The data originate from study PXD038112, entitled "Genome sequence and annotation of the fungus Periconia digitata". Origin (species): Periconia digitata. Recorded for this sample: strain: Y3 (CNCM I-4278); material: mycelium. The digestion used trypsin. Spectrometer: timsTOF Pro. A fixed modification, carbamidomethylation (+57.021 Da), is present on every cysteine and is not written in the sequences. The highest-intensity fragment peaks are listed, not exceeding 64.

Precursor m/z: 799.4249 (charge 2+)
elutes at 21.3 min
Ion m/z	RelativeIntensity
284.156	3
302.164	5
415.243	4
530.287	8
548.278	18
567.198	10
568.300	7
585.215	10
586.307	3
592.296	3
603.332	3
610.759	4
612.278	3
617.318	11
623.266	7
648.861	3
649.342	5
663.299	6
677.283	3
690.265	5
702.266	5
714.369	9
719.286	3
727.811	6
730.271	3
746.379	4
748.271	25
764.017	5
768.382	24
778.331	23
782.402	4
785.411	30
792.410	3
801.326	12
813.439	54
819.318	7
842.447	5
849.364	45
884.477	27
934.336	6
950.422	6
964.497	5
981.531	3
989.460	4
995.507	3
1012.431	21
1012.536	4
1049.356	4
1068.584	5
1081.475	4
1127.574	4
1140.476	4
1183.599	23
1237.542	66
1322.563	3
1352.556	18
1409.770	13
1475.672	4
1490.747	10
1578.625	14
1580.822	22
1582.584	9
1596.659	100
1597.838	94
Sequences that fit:
#1 STLLGNQAPVSPTANK, secure
Modified residues: none
Elemental formula: C68H116N20O24
Monoisotopic mass: 1596.8471 Da
Error: -7.4 ppm
Intensity explained: 38%
Backbone bonds with an ion: 8 of 15
Taxon: Periconia digitata
Interpreted peaks: [(284.16, "b3-18"), (302.16, "b3"), (530.29, "y5"), (568.30, "b6-18"), (586.31, "b6"), (592.30, "y12^2"), (617.32, "y6"), (714.37, "b7"), (768.38, "b8-17"), (785.41, "b8"), (813.44, "y8"), (884.48, "y9"), (964.50, "b10-17"), (981.53, "b10"), (995.51, "y10-17"), (1012.54, "y10"), (1183.60, "y12"), (1409.77, "y14"), (1597.84, "p")]
Likely co-fragmented peptide: EDDPQYADDPEFR (2+), giving y4 548.28, b5 585.22, b6 748.27, y6 778.33, y7 849.36, b8 934.34, y8 1012.43, b9 1049.36, y10 1237.54